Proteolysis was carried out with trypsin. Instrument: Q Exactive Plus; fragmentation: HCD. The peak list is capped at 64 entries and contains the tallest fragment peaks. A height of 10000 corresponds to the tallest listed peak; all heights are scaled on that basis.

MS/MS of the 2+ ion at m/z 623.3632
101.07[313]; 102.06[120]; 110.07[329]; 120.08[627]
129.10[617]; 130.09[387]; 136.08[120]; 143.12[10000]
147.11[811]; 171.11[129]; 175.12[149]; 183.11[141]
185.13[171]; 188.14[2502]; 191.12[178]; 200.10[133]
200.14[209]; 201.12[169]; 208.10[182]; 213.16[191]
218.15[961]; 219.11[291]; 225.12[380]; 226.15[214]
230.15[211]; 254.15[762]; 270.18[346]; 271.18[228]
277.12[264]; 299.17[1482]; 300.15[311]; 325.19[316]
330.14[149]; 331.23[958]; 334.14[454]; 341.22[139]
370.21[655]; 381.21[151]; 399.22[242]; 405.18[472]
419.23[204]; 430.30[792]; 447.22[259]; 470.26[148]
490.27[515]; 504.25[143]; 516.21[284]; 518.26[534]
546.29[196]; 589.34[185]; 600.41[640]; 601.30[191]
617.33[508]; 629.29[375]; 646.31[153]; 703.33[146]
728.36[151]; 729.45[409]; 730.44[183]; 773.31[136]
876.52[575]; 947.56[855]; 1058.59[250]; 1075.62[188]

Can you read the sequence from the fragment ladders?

The neutral mass is 1244.712 Da for the 2+ precursor at m/z 623.3632.

Starting from water plus a proton (19.018), the y series reads from the C-terminus:
y1 147.11: +128.09 = K
y2 218.15: +71.04 = A
y3 331.23: +113.08 = L/I
y4 430.30: +99.07 = V
y6 600.41: +170.11 = a gap, perhaps A + V, or G + L/I
y7 729.45: +129.04 = E
y8 876.52: +147.07 = F
y9 947.56: +71.04 = A
y10 1075.62: +128.06 = Q
Spacing between the final y ion and MH+: 170.10 = L/I with the terminal +57.02

With a proton (1.007) as the starting point, the b ladder from the N-terminus reads:
b1 171.11: +170.10 = L/I with the terminal +57.02
b2 299.17: +128.06 = Q
b3 370.21: +71.04 = A
b5 646.31: +276.10 = a gap, perhaps E + F
b6 703.33: +57.02 = G

Across the two ladders, b 703.33 to the complement of y 430.30: 113.10 = L/I

The peptide in the match is [+57.0215]-LQAFEGIVIAK, at 1244.713 Da by calculation. The ladders do not distinguish L from I.

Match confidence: 90%
Annotated peaks:
* 101.07 = Imm-Q
* 102.06 = Imm-E
* 120.08 = Imm-F
* 129.10 = y1-H2O
* 130.09 = y1-NH3
* 143.12 = a1
* 147.11 = y1
* 171.11 = b1
* 185.13 = int IA
* 191.12 = int AF-CO
* 200.10 = int QA
* 200.14 = y2-H2O
* 201.12 = y2-NH3
* 213.16 = int IV
* 218.15 = y2
* 219.11 = int AF
* 270.18 = int GIV
* 271.18 = a2
* 277.12 = int FE
* 299.17 = b2
* 331.23 = y3
* 334.14 = int FEG
* 370.21 = b3
* 399.22 = int EGIV
* 405.18 = int AFEG
* 430.30 = y4
* 447.22 = int FEGI
* 600.41 = y6
* 629.29 = b5-NH3
* 646.31 = b5
* 703.33 = b6
* 729.45 = y7
* 876.52 = y8
* 947.56 = y9
* 1058.59 = y10-NH3
* 1075.62 = y10